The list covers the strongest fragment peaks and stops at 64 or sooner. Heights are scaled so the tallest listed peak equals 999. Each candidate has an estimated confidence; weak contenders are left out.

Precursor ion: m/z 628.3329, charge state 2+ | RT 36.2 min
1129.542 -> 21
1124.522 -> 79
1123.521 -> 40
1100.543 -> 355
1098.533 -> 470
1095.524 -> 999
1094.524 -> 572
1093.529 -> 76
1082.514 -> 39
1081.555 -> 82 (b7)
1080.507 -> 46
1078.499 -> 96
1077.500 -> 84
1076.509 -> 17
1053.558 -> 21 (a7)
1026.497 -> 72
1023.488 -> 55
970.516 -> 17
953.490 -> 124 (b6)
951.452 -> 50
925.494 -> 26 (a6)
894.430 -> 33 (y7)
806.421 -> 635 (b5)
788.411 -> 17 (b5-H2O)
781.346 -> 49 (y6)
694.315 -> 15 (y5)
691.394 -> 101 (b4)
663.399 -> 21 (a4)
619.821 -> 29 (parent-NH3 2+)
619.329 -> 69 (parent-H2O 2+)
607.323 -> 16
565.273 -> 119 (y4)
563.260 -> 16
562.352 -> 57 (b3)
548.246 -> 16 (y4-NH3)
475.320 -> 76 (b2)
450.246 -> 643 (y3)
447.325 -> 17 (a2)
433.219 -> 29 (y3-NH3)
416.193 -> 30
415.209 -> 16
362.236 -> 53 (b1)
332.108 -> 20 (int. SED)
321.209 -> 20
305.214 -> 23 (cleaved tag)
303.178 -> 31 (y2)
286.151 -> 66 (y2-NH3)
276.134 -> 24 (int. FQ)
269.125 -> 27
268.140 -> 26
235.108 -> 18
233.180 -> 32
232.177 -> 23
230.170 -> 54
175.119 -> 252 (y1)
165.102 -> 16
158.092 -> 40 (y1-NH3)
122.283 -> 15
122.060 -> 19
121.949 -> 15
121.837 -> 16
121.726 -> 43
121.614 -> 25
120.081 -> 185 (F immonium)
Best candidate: [TMTpro]-GLSEDFQR, near certain, 99%
Modifications: a TMTpro tag on the N-terminus
Elemental formula: C48[13C]7H87N13[15N]2O18
Error: -1.3 ppm
Bond coverage: 7 of 7
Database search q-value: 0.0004
From protein: Neurochondrin (Ncdn, Q9Z0E0)
Protein positions: 224-231
Order taken from the database: none

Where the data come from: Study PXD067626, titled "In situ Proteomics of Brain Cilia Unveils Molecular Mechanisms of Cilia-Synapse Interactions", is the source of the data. The sample derives from Mus musculus. Sample details: extract: streptavidin-enriched biotinylated proteins; fraction: fraction 2. Digested with trypsin. Fragmentation was carried out by HCD.